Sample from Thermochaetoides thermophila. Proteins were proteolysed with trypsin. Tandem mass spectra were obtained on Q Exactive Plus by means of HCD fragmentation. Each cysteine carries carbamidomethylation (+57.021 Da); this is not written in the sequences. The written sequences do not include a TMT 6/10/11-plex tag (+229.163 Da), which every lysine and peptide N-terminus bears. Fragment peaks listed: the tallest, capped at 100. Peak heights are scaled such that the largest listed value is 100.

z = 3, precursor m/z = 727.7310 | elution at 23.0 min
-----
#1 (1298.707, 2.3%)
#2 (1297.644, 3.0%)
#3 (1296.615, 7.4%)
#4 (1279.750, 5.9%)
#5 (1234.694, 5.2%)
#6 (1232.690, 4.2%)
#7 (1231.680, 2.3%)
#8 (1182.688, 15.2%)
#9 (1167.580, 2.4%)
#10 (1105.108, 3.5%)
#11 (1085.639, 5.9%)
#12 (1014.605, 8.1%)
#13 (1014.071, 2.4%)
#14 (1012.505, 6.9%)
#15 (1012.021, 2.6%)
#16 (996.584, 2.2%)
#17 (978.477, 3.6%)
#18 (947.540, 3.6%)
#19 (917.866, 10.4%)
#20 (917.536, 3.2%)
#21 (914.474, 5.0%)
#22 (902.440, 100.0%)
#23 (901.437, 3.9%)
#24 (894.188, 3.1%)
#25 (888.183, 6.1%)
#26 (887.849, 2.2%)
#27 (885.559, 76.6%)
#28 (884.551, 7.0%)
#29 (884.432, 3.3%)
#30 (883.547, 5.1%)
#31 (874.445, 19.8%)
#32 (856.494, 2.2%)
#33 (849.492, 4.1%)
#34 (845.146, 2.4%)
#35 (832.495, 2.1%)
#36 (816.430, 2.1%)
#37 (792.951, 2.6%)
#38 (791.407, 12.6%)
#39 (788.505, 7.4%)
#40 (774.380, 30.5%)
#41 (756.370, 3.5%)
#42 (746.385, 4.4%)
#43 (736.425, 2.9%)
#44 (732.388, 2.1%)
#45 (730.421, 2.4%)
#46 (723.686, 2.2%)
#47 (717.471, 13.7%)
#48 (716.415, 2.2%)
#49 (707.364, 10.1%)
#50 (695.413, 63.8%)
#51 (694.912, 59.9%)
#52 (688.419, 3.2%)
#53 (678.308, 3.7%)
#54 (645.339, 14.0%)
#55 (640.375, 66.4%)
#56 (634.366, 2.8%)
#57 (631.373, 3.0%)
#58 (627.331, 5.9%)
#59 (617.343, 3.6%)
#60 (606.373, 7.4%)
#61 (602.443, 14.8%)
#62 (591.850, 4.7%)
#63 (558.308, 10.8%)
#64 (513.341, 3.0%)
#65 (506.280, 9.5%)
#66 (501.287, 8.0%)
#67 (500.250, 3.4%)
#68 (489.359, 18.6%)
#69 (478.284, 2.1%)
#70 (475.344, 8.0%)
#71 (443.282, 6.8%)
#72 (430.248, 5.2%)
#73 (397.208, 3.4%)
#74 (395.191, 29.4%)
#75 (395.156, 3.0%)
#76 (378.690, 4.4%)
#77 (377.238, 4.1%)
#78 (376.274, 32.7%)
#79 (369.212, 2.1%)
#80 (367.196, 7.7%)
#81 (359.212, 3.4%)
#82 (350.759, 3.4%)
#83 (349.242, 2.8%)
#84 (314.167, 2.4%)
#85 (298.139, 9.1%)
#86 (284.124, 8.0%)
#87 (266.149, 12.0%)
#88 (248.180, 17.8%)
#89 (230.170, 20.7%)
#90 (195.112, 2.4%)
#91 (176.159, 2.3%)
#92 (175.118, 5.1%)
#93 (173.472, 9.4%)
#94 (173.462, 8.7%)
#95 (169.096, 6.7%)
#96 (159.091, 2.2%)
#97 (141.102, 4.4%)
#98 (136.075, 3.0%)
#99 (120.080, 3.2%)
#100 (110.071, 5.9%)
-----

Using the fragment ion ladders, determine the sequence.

The precursor at m/z 727.7310 with charge 3+ has a neutral mass of 2180.171 Da.

The y-ion series, read from the C-terminus, with a start of 19.018 (water plus a proton):
y1 376.274: +357.256 = K(+229.16)
y2 489.359: +113.085 = L/I
y3 602.443: +113.084 = L/I
y4 717.471: +115.028 = D
y5 788.505: +71.034 = A
y6 885.559: +97.054 = P
y7 1014.605: +129.046 = E
y8 1085.639: +71.034 = A
y9 1182.688: +97.049 = P
y10 1279.750: +97.062 = P
Remainder from the last y ion to MH+: 901.43 = a gap that this step does not resolve

Stepping through the b ions from the N-terminus, beginning from a proton (1.007):
b1 359.212: +358.205 = E with the terminal +229.16
b2 430.248: +71.036 = A
b3 501.287: +71.039 = A
b4 558.308: +57.021 = G
b5 645.339: +87.031 = S
b6 774.380: +129.041 = E
b7 902.440: +128.060 = Q
b? 1167.580: +265.140 = a gap that this step does not resolve
b? 1296.615: +129.035 = E

Peptide match EAAGSEQPPAEPADLLK; calc. mass 2180.173 Da. The steps do not tell L from I, so the letters chosen there are not shown by the ladders.

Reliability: 0.99
Assigned peaks:
376.274 y1
489.359 y2
602.443 y3
717.471 y4
788.505 y5
885.559 y6
443.282 y6 2+
1014.605 y7
1085.639 y8
1182.688 y9
591.850 y9 2+
1279.750 y10
640.375 y10 2+
359.212 b1
430.248 b2
501.287 b3
558.308 b4
645.339 b5
774.380 b6
902.440 b7
1167.580 b10
1296.615 b11
996.584 y7-H2O
631.373 y10-H2O 2+
627.331 b5-H2O
756.370 b6-H2O
884.432 b7-H2O
617.343 a5
746.385 a6
874.445 a7
141.102 int. PA-CO
169.096 int. PA
195.112 int. PP
266.149 int. PPA
284.124 int. PAD
298.139 int. PAE
395.191 int. PPAE
397.208 int. PADL
230.170 intact tag